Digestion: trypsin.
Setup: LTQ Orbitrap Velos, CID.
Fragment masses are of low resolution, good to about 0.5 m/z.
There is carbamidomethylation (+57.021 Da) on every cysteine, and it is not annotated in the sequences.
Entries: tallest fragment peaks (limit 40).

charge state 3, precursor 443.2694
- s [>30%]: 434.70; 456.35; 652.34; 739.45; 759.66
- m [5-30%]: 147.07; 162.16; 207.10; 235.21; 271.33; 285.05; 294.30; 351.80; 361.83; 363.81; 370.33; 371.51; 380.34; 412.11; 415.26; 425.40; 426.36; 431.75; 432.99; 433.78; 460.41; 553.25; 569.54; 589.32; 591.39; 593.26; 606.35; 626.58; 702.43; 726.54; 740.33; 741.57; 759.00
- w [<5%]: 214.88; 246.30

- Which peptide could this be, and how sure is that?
  - KGGNVLGLETIVK	very high

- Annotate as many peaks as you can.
  147.07 (y1), 246.30 (y2), 285.05 (b6 2+), 351.80 (y6 2+), 370.33 (b8 2+), 380.34 (y7 2+), 434.70 (b9 2+), 456.35 (b5), 460.41 (y4), 569.54 (b6), 589.32 (y5), 591.39 (b12 2+ or y12-H2O 2+), 626.58 (b7), 702.43 (y6), 739.45 (b8), 740.33 (b8 13C), 741.57 (y7-H2O), 759.66 (y7)